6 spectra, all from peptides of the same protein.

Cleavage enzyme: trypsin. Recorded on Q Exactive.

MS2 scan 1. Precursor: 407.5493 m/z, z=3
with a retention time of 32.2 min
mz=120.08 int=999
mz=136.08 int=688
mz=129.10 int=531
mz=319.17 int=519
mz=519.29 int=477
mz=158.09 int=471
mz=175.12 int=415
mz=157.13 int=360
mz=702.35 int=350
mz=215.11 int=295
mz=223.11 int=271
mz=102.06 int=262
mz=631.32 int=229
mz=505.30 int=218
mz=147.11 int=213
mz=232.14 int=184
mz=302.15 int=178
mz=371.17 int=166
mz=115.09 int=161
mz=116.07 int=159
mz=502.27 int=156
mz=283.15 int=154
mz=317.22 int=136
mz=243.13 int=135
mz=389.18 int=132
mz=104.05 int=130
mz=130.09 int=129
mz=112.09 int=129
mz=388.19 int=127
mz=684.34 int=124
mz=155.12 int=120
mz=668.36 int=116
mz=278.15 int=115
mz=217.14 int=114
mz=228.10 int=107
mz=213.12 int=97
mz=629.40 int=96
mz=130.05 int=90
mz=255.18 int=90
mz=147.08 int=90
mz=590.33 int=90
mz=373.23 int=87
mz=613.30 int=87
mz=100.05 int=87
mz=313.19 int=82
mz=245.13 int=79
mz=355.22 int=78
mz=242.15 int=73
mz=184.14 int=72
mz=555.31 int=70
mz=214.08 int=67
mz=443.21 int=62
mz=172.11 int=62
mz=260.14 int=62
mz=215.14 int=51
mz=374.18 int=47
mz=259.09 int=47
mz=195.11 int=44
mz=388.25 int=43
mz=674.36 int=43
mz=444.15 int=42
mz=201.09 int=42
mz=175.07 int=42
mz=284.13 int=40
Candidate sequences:
* KMLEEAISSGR (99%)
Interpreted peaks:
175.12,y1
232.14,y2
319.17,y3
519.29,y5
590.33,y6
260.14,b2
373.23,b3
502.27,b4
631.32,b5
702.35,b6
158.09,y1-17
215.11,y2-17
302.15,y3-17
388.19,y4-18
389.18,y4-17
355.22,b3-18
613.30,b5-18
684.34,b6-18
674.36,a6
374.18,internal-MLE
443.21,internal-LEEA
102.06,imm E
104.05,imm M
112.09,imm R-17

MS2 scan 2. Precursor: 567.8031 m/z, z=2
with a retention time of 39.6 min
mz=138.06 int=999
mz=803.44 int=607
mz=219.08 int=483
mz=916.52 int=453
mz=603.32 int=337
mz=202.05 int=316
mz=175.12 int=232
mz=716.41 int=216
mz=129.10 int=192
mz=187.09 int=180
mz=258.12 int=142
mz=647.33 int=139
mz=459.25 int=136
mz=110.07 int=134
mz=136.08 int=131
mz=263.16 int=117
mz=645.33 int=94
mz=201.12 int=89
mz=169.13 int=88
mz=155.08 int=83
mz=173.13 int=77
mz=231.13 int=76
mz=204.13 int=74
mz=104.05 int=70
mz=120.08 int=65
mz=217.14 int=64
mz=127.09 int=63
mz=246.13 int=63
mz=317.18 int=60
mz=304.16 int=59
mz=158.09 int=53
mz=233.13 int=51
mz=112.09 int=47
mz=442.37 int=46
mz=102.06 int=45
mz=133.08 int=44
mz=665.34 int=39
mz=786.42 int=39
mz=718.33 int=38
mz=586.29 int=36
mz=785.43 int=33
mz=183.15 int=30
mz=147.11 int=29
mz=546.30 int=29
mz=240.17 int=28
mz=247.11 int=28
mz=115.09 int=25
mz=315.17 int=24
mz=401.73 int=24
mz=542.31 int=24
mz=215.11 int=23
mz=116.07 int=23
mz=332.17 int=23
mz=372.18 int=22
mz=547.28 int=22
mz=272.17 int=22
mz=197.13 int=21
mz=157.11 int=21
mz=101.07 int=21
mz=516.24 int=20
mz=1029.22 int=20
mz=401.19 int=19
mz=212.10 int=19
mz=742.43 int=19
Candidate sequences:
* AM(ox)ISIGNSLGR (99%)
Interpreted peaks:
175.12,y1
546.30,y5
603.32,y6
716.41,y7
803.44,y8
916.52,y9
219.08,b2
332.17,b3
157.11,y1-18
158.09,y1-17
215.11,y2-17
586.29,y6-17
785.43,y8-18
786.42,y8-17
155.08,b2-64
401.19,b4-18
315.17,internal-NSL
104.05,imm M
112.09,imm R-17

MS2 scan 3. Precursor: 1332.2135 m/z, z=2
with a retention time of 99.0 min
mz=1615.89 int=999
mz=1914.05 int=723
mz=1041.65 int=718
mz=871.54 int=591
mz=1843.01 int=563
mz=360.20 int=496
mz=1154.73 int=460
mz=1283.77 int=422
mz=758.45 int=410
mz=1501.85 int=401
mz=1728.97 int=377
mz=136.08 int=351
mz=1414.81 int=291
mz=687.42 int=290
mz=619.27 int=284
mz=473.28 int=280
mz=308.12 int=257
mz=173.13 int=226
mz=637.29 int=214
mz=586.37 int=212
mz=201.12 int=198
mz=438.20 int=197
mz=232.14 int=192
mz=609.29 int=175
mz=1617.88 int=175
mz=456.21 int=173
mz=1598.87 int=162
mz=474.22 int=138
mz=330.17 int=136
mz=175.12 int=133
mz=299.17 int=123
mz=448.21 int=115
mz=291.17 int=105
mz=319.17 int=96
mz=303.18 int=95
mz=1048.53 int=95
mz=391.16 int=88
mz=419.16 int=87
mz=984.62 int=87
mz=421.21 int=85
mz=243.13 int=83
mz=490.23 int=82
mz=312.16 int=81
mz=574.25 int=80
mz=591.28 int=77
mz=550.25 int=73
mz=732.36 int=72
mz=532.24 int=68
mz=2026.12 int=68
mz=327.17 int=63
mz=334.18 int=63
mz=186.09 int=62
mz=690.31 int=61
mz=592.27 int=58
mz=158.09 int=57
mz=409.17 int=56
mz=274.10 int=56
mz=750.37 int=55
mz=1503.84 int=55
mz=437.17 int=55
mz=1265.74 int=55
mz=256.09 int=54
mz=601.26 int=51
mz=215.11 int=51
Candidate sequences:
* SLESGYIANINSMELGILATLLGAGR (99%)
Interpreted peaks:
175.12,y1
232.14,y2
303.18,y3
360.20,y4
473.28,y5
586.37,y6
687.42,y7
758.45,y8
871.54,y9
984.62,y10
1041.65,y11
1154.73,y12
1283.77,y13
1414.81,y14
1501.85,y15
1615.89,y16
1728.97,y17
1843.01,y18
1914.05,y19
201.12,b2
330.17,b3
474.22,b5
637.29,b6
750.37,b7
1048.53,b10
158.09,y1-17
215.11,y2-17
1598.87,y16-17
312.16,b3-18
456.21,b5-18
619.27,b6-18
732.36,b7-18
173.13,a2
609.29,a6
186.09,internal-AN
243.13,internal-LE
256.09,internal-ESG-18
274.10,internal-ESG
299.17,internal-IAN
308.12,internal-SGY
334.18,internal-GYI
421.21,internal-SGYI
437.17,internal-ESGY
136.08,imm Y

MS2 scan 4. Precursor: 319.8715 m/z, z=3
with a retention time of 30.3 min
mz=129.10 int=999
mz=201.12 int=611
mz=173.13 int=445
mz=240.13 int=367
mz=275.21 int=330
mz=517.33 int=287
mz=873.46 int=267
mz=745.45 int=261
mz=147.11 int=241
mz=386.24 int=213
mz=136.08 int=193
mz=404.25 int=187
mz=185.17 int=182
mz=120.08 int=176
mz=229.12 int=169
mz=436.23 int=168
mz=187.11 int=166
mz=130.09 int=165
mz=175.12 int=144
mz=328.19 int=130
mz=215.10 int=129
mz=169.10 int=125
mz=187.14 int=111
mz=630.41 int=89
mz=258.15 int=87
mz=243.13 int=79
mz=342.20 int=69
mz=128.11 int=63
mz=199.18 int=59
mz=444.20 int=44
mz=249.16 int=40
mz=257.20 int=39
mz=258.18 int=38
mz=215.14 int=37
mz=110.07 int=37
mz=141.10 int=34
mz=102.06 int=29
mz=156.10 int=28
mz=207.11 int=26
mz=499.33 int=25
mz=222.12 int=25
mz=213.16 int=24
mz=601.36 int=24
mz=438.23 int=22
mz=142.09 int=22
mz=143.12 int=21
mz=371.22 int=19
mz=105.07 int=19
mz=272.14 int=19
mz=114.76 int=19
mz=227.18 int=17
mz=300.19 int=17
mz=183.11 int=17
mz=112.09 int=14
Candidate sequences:
* IVDIIEKK (99%)
Interpreted peaks:
147.11,y1
275.21,y2
404.25,y3
517.33,y4
630.41,y5
745.45,y6
213.16,b2
328.19,b3
129.10,y1-18
130.09,y1-17
257.20,y2-18
258.18,y2-17
386.24,y3-18
499.33,y4-18
185.17,a2
300.19,a3
342.20,internal-DII
102.06,imm E

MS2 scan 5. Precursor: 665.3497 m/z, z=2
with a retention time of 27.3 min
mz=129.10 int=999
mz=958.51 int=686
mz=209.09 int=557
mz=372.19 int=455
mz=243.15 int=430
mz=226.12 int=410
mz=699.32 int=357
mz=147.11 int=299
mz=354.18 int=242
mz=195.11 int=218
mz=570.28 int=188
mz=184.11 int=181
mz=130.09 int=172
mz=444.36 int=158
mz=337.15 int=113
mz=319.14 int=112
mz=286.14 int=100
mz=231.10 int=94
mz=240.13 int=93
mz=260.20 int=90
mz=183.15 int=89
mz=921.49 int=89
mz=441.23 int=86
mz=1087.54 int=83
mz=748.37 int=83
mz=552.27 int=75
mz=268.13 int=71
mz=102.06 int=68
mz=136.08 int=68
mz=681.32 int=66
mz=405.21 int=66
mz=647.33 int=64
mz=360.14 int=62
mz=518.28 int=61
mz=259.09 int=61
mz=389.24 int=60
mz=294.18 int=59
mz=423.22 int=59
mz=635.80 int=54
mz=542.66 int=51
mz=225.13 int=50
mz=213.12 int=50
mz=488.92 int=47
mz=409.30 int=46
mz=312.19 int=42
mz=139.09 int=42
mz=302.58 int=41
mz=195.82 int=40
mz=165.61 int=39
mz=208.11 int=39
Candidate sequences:
* NKEPLTEEEIK (99%)
Interpreted peaks:
147.11,y1
260.20,y2
389.24,y3
518.28,y4
647.33,y5
748.37,y6
958.51,y8
1087.54,y9
243.15,b2
372.19,b3
129.10,y1-18
130.09,y1-17
225.13,b2-18
226.12,b2-17
354.18,b3-18
231.10,internal-TE
259.09,internal-EE
294.18,internal-PLT-18
312.19,internal-PLT
441.23,internal-EPLT
570.28,internal-PLTEE
699.32,internal-PLTEEE
102.06,imm E

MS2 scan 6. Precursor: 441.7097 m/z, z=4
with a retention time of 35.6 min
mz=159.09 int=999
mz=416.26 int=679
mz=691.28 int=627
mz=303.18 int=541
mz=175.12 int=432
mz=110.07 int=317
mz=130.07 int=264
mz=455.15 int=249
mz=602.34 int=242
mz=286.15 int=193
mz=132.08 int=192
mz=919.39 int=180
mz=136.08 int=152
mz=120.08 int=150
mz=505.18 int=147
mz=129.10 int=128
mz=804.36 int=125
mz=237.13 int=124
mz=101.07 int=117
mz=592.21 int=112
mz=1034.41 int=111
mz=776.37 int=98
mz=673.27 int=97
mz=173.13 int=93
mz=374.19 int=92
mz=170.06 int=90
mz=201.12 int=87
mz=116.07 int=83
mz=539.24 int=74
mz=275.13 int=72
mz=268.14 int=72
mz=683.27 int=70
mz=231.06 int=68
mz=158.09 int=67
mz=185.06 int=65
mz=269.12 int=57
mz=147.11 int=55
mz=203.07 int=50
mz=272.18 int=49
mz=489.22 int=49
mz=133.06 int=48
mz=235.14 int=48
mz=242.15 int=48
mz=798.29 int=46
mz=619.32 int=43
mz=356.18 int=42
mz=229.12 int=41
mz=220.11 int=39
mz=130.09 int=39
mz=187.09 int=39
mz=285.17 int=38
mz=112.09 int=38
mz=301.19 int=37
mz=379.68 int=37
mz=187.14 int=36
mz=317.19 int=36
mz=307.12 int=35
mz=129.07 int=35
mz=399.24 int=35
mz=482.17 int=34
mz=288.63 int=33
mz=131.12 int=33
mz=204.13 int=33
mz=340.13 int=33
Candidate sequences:
* VHHDSDLDDQWIQR (99%)
Interpreted peaks:
175.12,y1
303.18,y2
416.26,y3
602.34,y4
237.13,b2
374.19,b3
489.22,b4
288.63,b5(2+)
691.28,b6
804.36,b7
919.39,b8
1034.41,b9
158.09,y1-17
285.17,y2-18
286.15,y2-17
399.24,y3-17
356.18,b3-18
673.27,b6-18
776.37,a7
185.06,internal-DS-18
201.12,internal-DL-28
203.07,internal-DS
229.12,internal-DL
231.06,internal-DD
242.15,internal-IQ
275.13,internal-HH
340.13,internal-HDS
455.15,internal-HDSD
101.07,imm Q
110.07,imm H
112.09,imm R-17
159.09,imm W

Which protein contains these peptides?
thymidine phosphorylase (FUT82_12420, A0AAE6IV10, Treponema phagedenis).

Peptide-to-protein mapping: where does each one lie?
IVDIIEKK (3-10), NKEPLTEEEIK (12-22), AMISIGNSLGR (220-230), KMLEEAISSGR (294-304), SLESGYIANINSMELGILATLLGAGR (340-365), VHHDSDLDDQWIQR (397-410).

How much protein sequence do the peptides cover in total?
They cover 81 of 433 residues (19%).